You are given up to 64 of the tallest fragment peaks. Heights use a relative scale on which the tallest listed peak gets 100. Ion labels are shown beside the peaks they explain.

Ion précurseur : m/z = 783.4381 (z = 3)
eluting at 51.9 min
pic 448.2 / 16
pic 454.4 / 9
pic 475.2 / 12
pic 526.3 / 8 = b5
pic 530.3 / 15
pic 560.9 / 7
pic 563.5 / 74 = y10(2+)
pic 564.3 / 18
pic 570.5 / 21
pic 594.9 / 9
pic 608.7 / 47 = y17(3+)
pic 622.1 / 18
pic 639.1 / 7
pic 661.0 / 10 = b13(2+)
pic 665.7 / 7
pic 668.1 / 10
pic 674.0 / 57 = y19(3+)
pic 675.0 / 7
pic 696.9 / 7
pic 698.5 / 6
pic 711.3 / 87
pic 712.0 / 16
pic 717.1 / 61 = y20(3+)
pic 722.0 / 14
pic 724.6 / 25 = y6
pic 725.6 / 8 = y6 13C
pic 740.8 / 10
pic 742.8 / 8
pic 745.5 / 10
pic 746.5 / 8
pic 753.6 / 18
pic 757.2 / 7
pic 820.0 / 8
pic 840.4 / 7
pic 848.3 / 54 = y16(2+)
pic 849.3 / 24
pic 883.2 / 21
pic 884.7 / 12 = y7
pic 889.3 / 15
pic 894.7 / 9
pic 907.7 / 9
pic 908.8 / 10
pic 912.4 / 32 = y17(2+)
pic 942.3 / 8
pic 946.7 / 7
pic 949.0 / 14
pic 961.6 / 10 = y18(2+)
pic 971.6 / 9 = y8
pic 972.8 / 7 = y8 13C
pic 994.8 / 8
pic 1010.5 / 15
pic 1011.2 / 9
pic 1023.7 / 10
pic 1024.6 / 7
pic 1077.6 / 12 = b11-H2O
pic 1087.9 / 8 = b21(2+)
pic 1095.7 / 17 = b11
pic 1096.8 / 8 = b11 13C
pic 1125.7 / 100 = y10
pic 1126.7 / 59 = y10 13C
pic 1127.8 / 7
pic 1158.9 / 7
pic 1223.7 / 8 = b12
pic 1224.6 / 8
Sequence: AQ(+0.98)EPVKGPVSTKPGSC(+57.02)PIILIR (0.70)
Precursor neutral mass: 2347.292 Da

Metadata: The biological source of the sample is Homo sapiens. Experimental condition: material: blood plasma, immunodepleted of 14 abundant proteins. The enzyme used for digestion was trypsin. Instrument: LTQ Orbitrap Elite; fragmentation: CID. Fragment masses are of low resolution, good to about 0.5 m/z.